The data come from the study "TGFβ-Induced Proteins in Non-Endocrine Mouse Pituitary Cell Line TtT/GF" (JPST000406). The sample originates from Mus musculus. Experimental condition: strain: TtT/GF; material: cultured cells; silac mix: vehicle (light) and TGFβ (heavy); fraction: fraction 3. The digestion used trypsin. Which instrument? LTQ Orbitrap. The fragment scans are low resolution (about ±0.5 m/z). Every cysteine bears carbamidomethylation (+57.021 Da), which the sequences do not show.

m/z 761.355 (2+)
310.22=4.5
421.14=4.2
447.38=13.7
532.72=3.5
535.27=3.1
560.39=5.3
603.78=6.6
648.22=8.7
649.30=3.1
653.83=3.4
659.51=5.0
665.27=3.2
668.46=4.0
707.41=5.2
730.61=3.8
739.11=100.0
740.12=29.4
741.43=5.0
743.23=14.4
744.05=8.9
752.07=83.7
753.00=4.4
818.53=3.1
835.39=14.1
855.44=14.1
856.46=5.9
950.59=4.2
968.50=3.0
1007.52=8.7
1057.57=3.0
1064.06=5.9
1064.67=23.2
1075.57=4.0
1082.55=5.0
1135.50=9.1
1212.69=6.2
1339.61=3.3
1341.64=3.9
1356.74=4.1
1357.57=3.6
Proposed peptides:
1. GEEAAGGDQFIHER(+6)	very strong, 99%
Monoisotopic mass: 1520.6951 Da
Cleavages seen: 12 of 13
Source protein: 5-hydroxymethyl-dUMP N-hydrolase (Dnph1, Q80VJ3)
Location: 55-68
Organism: Mus musculus
Residues whose order the peaks leave open: G1-E2
Marked peaks: y2 at 310.22 | y3 at 447.38 | y4 at 560.39 | y5 at 707.41 | y6 at 835.39 | y7 at 950.59 | y8 at 1007.52 | y9 at 1064.67 | y9++ at 532.72 | y10 at 1135.50 | y11++ at 603.78 | y12++ at 668.46 | b11 at 1075.57 | b12 at 1212.69 | b13 at 1341.64 | y6-NH3 at 818.53 | b11-H2O at 1057.57 | precursor-H2O++ at 752.07